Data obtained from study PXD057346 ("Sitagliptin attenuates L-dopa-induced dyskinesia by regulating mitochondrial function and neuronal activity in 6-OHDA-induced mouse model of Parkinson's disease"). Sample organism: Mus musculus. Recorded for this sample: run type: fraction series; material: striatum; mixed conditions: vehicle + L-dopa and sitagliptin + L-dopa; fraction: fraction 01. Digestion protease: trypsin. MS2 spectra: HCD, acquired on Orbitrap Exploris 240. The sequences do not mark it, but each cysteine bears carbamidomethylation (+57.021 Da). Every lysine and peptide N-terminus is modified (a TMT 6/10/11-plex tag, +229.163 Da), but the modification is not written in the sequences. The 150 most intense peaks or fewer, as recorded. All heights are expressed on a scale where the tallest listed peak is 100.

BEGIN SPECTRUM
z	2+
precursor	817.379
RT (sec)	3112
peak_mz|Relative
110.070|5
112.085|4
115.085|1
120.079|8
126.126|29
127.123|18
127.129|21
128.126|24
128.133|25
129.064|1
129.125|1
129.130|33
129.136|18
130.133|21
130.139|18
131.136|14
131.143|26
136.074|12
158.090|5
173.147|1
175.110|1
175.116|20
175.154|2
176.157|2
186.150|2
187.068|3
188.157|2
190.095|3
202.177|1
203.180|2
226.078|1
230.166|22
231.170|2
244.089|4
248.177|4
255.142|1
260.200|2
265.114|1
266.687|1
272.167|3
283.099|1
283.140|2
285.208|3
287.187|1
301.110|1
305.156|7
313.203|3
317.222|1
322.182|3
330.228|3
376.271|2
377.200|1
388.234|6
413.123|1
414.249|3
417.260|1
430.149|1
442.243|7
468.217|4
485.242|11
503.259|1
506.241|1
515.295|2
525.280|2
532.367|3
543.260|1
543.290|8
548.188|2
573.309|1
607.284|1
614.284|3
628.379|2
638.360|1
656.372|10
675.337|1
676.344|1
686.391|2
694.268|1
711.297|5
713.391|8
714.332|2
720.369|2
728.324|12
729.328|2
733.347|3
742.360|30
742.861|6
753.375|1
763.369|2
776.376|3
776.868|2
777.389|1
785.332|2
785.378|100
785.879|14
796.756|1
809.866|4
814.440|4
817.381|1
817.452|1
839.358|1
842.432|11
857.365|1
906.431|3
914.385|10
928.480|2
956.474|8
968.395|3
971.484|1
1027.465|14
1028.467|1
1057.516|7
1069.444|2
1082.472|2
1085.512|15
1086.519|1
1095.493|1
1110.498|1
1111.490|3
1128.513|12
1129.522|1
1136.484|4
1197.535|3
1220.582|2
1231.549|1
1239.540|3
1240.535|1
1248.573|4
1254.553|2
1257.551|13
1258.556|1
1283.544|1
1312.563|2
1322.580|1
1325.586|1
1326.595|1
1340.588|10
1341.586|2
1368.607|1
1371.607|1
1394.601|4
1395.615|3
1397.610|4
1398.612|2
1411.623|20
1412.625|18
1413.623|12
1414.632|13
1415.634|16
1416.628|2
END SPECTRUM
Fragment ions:
- 175.12: y1
- 322.18: y2
- 485.24: y3
- 614.28: y4
- 728.32: y5
- 857.37: y6
- 914.39: y7
- 1027.47: y8
- 1128.51: y9
- 1257.55: y10
- 377.20: b1
- 506.24: b2
- 607.28: b3
- 720.37: b4
- 777.39: b5
- 906.43: b6
- 1312.56: b9
- 158.09: y1-NH3
- 305.16: y2-NH3
- 468.22: y3-NH3
- 711.30: y5-NH3
- 839.36: y6-H2O
- 1110.50: y9-H2O
- 1111.49: y9-NH3
- 1239.54: y10-H2O
- 442.24: b2-CH4SO
- 543.29: b3-CH4SO
- 656.37: b4-CH4SO
- 713.39: b5-CH4SO
- 842.43: b6-CH4SO
- 956.47: b7-CH4SO
- 1085.51: b8-CH4SO
- 1248.57: b9-CH4SO
- 785.38: prec-CH4SO++
- 817.38: prec++
- 283.10: int GEN-H2O
- 301.11: int GEN
- 430.15: int GENE
- 112.09: immonium R-NH3
- 120.08: immonium F
- 136.07: immonium Y
- 230.17: tag ion
- 126.13: tag reporter
- 127.12: tag reporter
- 127.13: tag reporter
- 128.13: tag reporter
- 128.13: tag reporter
- 129.13: tag reporter
- 129.13: tag reporter
- 129.14: tag reporter
- 130.13: tag reporter
- 130.14: tag reporter
- 131.14: tag reporter
- 131.14: tag reporter
- 231.17: tag ion isotope
- 729.33: y5 isotope
- 785.88: prec-CH4SO++ isotope
- 1028.47: y8 isotope
- 1086.52: b8-CH4SO isotope
- 1129.52: y9 isotope
- 1240.54: y10-H2O isotope
- 1258.56: y10 isotope
Possible identities: {"M[+15.9949]ETLGENEYFR": "very strong, 99%"}
Cleavages seen: 10 of 10
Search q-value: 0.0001
Protein match: E3 ubiquitin-protein ligase CBL (Cbl, P22682)
Position in protein: 104-114
Organism: Mus musculus
Observed mass: 1632.743 Da
Order not fixed by the main ion series: none